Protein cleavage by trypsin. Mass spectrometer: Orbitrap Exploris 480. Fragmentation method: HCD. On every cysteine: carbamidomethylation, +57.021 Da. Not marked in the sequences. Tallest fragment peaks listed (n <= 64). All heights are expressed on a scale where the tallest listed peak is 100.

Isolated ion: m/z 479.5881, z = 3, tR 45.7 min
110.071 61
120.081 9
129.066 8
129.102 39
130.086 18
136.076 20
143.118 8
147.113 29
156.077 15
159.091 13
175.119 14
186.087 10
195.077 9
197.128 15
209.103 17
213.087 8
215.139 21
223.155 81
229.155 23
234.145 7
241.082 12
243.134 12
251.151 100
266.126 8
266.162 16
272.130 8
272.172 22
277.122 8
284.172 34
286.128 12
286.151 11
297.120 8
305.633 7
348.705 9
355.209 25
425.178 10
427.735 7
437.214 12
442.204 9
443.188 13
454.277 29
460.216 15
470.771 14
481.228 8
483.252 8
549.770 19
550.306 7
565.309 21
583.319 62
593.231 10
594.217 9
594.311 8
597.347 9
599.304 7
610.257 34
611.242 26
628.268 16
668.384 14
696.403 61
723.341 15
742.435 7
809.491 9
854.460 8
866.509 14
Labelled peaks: {"583.319": "y5", "110.071": "immonium H", "696.403": "y6", "129.102": "y1-H2O", "284.172": "y2", "610.257": "b6-H2O", "147.113": "y1", "454.277": "y4", "611.242": "b6-NH3", "355.209": "y3", "565.309": "y5-H2O", "215.139": "int(IE-CO)", "130.086": "y1-NH3", "209.103": "int(AH)", "628.268": "b6", "266.162": "y2-H2O", "723.341": "b7-H2O", "866.509": "y8", "443.188": "b4", "243.134": "int(IE)", "241.082": "b2-NH3", "437.214": "int(EVAH)", "425.178": "b4-H2O", "186.087": "int(AN)", "348.705": "y6²⁺", "809.491": "y7"}
Match: QEANQGLIEVAHK - 99%
Formula: C61H101N19O21
Monoisotopic mass: 1435.7419 Da
Share of listed intensity explained: 52%
Cleavages seen: 9 of 12
Measured neutral mass: 1435.742 Da
Order taken from the database: Q1-N4